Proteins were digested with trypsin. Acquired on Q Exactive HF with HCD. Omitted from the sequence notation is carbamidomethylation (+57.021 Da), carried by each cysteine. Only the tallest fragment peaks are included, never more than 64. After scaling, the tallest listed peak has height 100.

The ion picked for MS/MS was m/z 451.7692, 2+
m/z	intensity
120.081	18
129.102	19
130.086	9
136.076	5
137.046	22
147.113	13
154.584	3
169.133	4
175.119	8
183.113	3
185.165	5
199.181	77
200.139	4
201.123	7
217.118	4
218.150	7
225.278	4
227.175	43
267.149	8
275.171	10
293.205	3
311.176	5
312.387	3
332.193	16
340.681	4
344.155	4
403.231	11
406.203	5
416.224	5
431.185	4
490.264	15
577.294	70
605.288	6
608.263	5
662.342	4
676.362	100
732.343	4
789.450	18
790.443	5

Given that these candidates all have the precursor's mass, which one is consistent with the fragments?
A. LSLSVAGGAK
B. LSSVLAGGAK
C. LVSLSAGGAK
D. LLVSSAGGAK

D. Looking at matched b and y ions, we get 7 for A, 7 for B, 7 for C and 10 for D.

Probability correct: 99%
Ions assigned:
676.362	y8
199.181	a2
577.294	y7
227.175	b2
129.102	y1-H2O
789.450	y9
332.193	y4
490.264	y6
147.113	y1
403.231	y5
275.171	y3
130.086	y1-NH3
218.150	y2
201.123	y2-NH3
200.139	y2-H2O